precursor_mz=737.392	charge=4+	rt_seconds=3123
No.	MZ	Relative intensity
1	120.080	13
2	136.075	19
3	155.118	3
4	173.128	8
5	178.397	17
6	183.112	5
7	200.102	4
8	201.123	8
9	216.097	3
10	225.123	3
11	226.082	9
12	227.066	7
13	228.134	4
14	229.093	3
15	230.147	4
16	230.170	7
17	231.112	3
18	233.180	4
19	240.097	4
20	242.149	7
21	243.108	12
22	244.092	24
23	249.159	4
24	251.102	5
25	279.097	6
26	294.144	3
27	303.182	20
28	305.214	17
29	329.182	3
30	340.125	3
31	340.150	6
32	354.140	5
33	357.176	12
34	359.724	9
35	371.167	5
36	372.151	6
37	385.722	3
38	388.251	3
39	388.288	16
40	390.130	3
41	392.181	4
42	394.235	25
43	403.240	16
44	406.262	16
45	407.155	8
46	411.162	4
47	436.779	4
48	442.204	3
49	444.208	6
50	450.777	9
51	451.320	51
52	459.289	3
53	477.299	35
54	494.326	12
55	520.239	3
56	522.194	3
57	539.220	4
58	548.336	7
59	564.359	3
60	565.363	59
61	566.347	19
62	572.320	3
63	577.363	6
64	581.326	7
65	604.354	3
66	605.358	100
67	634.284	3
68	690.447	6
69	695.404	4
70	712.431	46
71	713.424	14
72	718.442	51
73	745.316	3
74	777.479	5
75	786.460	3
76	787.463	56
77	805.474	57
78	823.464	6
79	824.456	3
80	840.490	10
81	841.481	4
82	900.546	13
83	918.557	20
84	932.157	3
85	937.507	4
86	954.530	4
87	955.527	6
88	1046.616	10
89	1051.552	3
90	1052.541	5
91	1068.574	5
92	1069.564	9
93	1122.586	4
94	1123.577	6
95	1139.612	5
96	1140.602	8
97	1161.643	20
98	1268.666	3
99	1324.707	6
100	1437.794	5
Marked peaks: 120.080 = imm(F); 136.075 = imm(Y); 173.128 = int LS-CO; 183.112 = int LS-H2O; 200.102 = int AQ; 201.123 = int LS; 216.097 = int QD-CO; 228.134 = int LN; 229.093 = int NN; 242.149 = int QL; 243.108 = int NQ; 244.092 = int QD; 251.102 = int DY-CO; 279.097 = int DY; 305.214 = tag ion; 329.182 = int QLS; 357.176 = int LQD; 371.167 = int NQQ; 392.181 = int DYL; 406.262 = b1; 407.155 = int QDY; 442.204 = int NQQA; 444.208 = int SLQD; 451.320 = y1; 459.289 = b2-H2O; 477.299 = b2; 520.239 = int LQDY; 548.336 = y2-NH3; 565.363 = y2; 577.363 = a3; 605.358 = b3; 690.447 = a4; 695.404 = y3-NH3; 712.431 = y3; 718.442 = b4; 777.479 = a5; 787.463 = b5-H2O; 805.474 = b5; 823.464 = y4-NH3; 840.490 = y4; 900.546 = b6-H2O; 918.557 = b6; 937.507 = y5-NH3; 954.530 = y5; 1046.616 = b7; 1051.552 = y6-NH3; 1068.574 = y6; 1122.586 = y7-NH3; 1139.612 = y7; 1161.643 = b8; 1324.707 = b9; 1437.794 = b10
Best match: [TMTpro]-TAQLSLQDYLNQQANNQFNK[TMTpro] [99%]
Mods: a TMTpro tag on the N-terminus and a TMTpro tag on K20
Elemental formula: C116[13C]14H206N32[15N]4O41
Theoretical neutral mass: 2945.5492 Da
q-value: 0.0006
Protein: Suppressor protein STM1 (STM1, P39015)
Location: 146-165
Protein's organism: Saccharomyces cerevisiae

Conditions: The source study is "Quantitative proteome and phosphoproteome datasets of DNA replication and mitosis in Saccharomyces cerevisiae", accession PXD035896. The sample comes from Saccharomyces cerevisiae. Sample details: strain: W303; material: cells; genotype: wild type; medium: YEPD (yeast extract, peptone, glucose); method: TMT isobaric labelling. Proteins were cut into peptides with trypsin. Fragmented using HCD.